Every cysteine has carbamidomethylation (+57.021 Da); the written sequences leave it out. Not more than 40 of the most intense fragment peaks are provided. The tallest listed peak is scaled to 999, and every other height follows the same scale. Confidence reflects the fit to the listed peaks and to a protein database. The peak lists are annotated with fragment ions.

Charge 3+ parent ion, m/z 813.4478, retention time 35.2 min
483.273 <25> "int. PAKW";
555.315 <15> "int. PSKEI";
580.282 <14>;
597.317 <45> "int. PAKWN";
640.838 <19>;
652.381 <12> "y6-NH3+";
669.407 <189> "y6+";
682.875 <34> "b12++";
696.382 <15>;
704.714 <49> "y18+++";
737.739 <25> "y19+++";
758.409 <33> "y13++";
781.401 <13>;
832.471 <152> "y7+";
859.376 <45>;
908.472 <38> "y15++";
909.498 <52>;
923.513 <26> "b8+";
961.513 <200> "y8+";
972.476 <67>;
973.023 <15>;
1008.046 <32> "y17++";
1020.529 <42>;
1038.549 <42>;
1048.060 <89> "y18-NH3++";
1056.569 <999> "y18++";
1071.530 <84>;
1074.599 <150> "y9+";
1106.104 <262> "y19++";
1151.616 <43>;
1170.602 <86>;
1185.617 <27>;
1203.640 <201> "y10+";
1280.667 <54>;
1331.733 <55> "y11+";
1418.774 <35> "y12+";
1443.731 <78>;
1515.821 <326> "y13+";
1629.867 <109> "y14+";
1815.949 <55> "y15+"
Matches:
1) VQVPAKWNPSKEIEYPGQVLR	0.99
Calculated monoisotopic mass: 2437.3118 Da
Precursor error: +4.0 ppm
Explained intensity: 82%
Backbone bonds with an ion: 13 of 20
Protein match: Oxygen-evolving enhancer protein 2-1, chloroplastic (PSBP1, Q42029)
Position in protein: 105-125
Species: Arabidopsis thaliana
Neutral mass: 2437.322 Da
Order taken from the database: V1-Q2, A5-K6, P16-R21

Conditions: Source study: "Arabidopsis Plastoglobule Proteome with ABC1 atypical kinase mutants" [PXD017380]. Sample origin: Arabidopsis thaliana. The sample: strain: Col-0; time: 2.5 weeks growth; medium: soil, 16 hour photoperiod. Protein digestion was performed with trypsin. For these measurements the instrument was Q Exactive.